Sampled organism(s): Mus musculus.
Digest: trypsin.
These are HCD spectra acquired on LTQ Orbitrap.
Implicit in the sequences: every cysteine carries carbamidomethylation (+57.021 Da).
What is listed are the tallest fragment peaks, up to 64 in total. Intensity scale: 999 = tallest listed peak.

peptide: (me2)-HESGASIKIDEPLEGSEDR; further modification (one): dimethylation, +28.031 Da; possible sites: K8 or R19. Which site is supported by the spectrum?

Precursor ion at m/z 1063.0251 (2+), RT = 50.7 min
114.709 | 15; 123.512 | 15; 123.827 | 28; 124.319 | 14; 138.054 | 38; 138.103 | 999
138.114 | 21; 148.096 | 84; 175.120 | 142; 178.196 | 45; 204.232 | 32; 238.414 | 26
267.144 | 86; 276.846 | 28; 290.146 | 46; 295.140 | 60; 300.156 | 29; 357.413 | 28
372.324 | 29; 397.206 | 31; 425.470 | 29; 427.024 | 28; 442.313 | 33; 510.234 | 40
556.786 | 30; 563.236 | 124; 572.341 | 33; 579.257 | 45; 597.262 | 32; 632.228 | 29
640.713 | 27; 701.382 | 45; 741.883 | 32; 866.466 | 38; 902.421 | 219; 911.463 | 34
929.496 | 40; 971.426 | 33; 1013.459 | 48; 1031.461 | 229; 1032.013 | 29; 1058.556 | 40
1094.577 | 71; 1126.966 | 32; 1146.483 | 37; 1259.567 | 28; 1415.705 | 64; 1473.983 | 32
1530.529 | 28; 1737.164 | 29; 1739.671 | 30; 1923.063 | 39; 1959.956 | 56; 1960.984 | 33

Agreement with y1 at 175.120, y8 at 902.421 and y9 at 1031.461 is found for K8 but not for R19. The modified site is K8, giving (me2)-HESGASIK(me2)IDEPLEGSEDR.

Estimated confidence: fairly confident
Ion assignments: 138.103 is a1 | 1031.461 is y9 | 902.421 is y8 | 175.120 is y1 | 563.236 is y5 | 267.144 is a2 | 1094.577 is b10 | 1415.705 is y12 | 295.140 is b2 | 1959.956 is y18 | 1013.459 is y9-18 | 290.146 is y2 | 579.257 is b6-18 | 510.234 is b5 | 866.466 is b8 | 1146.483 is y10 | 597.262 is b6 | 397.206 is PLEG internal | 300.156 is LEG internal | 1259.567 is y11